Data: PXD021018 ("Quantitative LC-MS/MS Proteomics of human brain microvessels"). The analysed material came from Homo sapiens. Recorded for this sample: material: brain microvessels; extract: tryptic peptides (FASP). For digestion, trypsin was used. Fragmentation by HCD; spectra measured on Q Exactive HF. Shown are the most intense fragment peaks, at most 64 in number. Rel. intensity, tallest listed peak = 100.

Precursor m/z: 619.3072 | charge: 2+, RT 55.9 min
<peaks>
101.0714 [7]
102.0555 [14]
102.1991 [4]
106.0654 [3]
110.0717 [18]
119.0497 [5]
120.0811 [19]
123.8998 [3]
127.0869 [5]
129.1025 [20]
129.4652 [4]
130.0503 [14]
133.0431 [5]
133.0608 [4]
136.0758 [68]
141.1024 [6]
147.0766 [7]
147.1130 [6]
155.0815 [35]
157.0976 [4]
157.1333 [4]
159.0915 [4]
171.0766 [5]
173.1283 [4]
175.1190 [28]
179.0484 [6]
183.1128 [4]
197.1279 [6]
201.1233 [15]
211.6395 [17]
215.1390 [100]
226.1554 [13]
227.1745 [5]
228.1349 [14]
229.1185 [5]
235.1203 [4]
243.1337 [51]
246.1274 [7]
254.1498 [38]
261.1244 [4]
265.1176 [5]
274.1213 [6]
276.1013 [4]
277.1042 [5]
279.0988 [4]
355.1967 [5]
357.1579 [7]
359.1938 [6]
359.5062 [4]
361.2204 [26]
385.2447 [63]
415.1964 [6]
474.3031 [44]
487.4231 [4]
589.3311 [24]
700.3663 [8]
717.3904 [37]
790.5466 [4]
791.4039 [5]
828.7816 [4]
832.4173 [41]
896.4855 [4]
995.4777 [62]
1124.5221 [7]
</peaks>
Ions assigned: 101.0714 (immonium Q); 102.0555 (immonium E); 136.0758 (immonium Y); 173.1283 (internal LS-CO); 175.1190 (y1); 183.1128 (internal LS-H2O); 201.1233 (internal LS); 215.1390 (a2); 229.1185 (internal DL); 243.1337 (b2); 279.0988 (internal YD); 361.2204 (y3); 474.3031 (y4); 589.3311 (y5); 700.3663 (y6-NH3); 717.3904 (y6); 832.4173 (y7); 995.4777 (y8); 1124.5221 (y9)
Match: LEYDQDLSVR
Chance of being right: 99%
Theoretical neutral mass: 1236.5986 Da; Mass error: +1.0 ppm; Matched intensity: 57%; Bond coverage: 8 of 9; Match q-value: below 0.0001; From protein: Sorting nexin-5 (SNX5, Q9Y5X3); Position in protein: 166-175; Protein's organism: Homo sapiens; Neutral mass: 1236.600 Da; Cleavage: one end was not made by the enzyme